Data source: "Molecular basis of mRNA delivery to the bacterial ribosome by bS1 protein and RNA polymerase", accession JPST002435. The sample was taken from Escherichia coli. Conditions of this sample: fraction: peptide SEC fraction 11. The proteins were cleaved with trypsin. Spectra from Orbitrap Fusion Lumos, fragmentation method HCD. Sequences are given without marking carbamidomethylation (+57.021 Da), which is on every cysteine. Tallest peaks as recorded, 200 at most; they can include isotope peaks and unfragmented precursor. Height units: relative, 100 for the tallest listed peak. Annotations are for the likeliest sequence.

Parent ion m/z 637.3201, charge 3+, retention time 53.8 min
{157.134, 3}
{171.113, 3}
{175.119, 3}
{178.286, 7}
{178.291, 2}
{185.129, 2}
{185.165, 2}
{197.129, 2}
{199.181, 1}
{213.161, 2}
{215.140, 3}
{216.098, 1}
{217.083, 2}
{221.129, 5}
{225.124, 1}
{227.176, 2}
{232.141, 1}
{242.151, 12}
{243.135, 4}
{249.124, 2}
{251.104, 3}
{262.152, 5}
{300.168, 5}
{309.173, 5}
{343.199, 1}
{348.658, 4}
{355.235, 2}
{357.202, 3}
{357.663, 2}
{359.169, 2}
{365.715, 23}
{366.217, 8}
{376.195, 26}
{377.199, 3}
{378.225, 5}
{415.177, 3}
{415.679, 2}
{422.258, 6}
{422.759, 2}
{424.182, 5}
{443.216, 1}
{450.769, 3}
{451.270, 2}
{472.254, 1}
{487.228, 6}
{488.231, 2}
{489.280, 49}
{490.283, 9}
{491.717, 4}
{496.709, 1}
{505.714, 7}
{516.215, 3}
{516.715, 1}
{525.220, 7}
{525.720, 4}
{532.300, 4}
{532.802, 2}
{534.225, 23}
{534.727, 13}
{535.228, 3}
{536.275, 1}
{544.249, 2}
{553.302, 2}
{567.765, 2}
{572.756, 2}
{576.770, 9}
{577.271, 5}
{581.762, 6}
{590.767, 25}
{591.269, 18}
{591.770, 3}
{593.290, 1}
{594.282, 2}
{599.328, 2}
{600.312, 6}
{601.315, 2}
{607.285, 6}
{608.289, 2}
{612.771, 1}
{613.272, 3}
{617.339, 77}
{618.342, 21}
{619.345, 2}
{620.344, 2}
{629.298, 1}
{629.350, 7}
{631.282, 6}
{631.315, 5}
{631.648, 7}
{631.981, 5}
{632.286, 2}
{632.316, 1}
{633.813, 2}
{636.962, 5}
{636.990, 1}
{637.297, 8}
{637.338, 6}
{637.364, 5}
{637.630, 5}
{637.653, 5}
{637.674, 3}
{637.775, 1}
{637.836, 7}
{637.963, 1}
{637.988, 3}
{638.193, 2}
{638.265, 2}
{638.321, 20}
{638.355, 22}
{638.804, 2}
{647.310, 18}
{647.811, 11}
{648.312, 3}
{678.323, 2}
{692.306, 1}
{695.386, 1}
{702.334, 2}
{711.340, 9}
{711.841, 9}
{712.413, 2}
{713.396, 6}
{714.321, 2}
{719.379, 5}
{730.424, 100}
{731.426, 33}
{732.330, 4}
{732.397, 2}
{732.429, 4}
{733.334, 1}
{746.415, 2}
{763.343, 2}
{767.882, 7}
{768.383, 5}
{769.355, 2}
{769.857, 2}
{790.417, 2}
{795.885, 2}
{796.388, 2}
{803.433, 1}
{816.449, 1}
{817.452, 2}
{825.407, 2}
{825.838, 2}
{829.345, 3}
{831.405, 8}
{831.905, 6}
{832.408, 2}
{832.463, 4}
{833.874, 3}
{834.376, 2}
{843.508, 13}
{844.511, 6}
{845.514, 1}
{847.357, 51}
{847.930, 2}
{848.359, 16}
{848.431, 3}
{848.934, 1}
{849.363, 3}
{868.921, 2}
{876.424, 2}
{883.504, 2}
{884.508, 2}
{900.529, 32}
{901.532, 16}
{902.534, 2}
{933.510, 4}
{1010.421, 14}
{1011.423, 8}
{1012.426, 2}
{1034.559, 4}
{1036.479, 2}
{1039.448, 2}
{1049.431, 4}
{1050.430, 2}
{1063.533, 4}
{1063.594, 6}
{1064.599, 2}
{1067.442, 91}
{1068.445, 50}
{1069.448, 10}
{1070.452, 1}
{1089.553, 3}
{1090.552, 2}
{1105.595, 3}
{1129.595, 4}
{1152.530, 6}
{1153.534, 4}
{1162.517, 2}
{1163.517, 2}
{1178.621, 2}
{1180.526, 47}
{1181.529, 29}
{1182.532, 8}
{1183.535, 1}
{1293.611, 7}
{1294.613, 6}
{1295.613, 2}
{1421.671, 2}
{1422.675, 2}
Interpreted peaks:
171.113 → internal GI
175.119 → y1
199.181 → internal IL-CO
216.098 → internal NT
217.083 → internal TD
227.176 → internal IL
242.151 → internal LQ
262.152 → y2
300.168 → y5-H2O 2+
309.173 → y5 2+
355.235 → internal ILQ
357.202 → y6-NH3 2+
357.663 → b7-H2O 2+
359.169 → y3-NH3
365.715 → y6 2+
366.217 → y6 2+ M+1
376.195 → y3
377.199 → y3 M+1
415.177 → b8-H2O 2+
415.679 → b8-H2O 2+ M+1
422.258 → y7 2+
422.759 → y7 2+ M+1
424.182 → b8 2+
450.769 → y8 2+
451.270 → y8 2+ M+1
472.254 → y4-NH3
487.228 → b4
488.231 → b4 M+1
489.280 → y4
490.283 → y4 M+1
496.709 → b9-H2O 2+
505.714 → b9 2+
525.220 → b10-H2O 2+
525.720 → b10-H2O 2+ M+1
532.300 → y9 2+
532.802 → y9 2+ M+1
534.225 → b10 2+
534.727 → b10 2+ M+1
535.228 → b10 2+ M+2
544.249 → b5
581.762 → b11-H2O 2+
590.767 → b11 2+
591.269 → b11 2+ M+1
591.770 → b11 2+ M+2
599.328 → y5-H2O
600.312 → y5-NH3
601.315 → y5-NH3 M+1
613.272 → b6-H2O
617.339 → y5
618.342 → y5 M+1
619.345 → y5 M+2
631.282 → b6
631.315 → p-H2O 3+
631.648 → p-NH3 3+
631.981 → p-NH3 3+ M+1
632.316 → p-NH3 3+ M+2
647.310 → b12 2+
647.811 → b12 2+ M+1
648.312 → b12 2+ M+2
702.334 → b13-H2O 2+
711.340 → b13 2+
711.841 → b13 2+ M+1
712.413 → y6-H2O
713.396 → y6-NH3
714.321 → b7-H2O
730.424 → y6
731.426 → y6 M+1
732.330 → b7
732.429 → y6 M+2
733.334 → b7 M+1
767.882 → b14 2+
768.383 → b14 2+ M+1
829.345 → b8-H2O
843.508 → y7
844.511 → y7 M+1
845.514 → y7 M+2
847.357 → b8
848.359 → b8 M+1
849.363 → b8 M+2
883.504 → y8-NH3
884.508 → y8-NH3 M+1
900.529 → y8
901.532 → y8 M+1
902.534 → y8 M+2
1010.421 → b9
1011.423 → b9 M+1
1012.426 → b9 M+2
1039.448 → a10
1049.431 → b10-H2O
1050.430 → b10-H2O M+1
1063.594 → y9
1064.599 → y9 M+1
1067.442 → b10
1068.445 → b10 M+1
1069.448 → b10 M+2
1070.452 → b10 M+3
1152.530 → a11
1153.534 → a11 M+1
1162.517 → b11-H2O
1163.517 → b11-H2O M+1
1178.621 → y10
1180.526 → b11
1181.529 → b11 M+1
1182.532 → b11 M+2
1183.535 → b11 M+3
1293.611 → b12
1294.613 → b12 M+1
1295.613 → b12 M+2
1421.671 → b13
1422.675 → b13 M+1
Shortlist:
- RNTDGSTDYGILQINSR (prob. 99%)
Elemental formula: C78H128N26O30
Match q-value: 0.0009
Organism: Gallus gallus
Measured neutral mass: 1908.938 Da
Residues whose order the peaks leave open: R1-D4